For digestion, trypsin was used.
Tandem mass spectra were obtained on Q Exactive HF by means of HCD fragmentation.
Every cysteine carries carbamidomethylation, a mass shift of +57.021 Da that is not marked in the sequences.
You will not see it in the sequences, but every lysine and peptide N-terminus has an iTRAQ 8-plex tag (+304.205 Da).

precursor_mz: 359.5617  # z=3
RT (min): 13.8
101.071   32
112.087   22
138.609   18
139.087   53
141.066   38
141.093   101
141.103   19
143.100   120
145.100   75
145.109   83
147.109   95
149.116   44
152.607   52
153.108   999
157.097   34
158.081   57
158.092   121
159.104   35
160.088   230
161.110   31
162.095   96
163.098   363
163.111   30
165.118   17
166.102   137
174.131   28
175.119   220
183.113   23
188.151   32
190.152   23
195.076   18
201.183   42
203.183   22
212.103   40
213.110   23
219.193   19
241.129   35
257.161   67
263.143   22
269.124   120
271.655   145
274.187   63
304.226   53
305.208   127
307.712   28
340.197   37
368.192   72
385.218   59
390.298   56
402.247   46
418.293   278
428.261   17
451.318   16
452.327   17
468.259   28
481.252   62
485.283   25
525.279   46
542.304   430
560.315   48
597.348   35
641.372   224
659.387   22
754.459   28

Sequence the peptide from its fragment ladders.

Neutral precursor mass: 1075.663 Da, from m/z 359.5617 at charge 3+.

With water plus a proton (19.018) as the starting point, the y ladder from the C-terminus reads:
y1 175.119: +156.101 = R
y2 274.187: +99.068 = V
y3 402.247: +128.060 = Q
y5 560.315: +158.068 = a gap consistent with A + S, or G + T
y6 659.387: +99.072 = V
Delta (MH+ - last y): 417.28 = L/I with the terminal +304.21

These steps get as far as LV(158.068 Da)QVR, leaving the gaps open. Read L as L or I.

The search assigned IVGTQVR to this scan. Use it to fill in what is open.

158.068 = GT (calculated 158.069)
Peptide mass: 1075.666 Da (calculated).

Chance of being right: 98%
Peak assignments: 101.071 (imm(Q)), 112.087 (imm(R-NH3)), 158.092 (y1-NH3), 175.119 (y1), 257.161 (y2-NH3), 271.655 (y5-H2O++), 274.187 (y2), 385.218 (y3-NH3), 390.298 (a1), 402.247 (y3), 418.293 (b1), 485.283 (y4-H2O), 542.304 (y5-H2O), 560.315 (y5), 641.372 (y6-H2O), 659.387 (y6)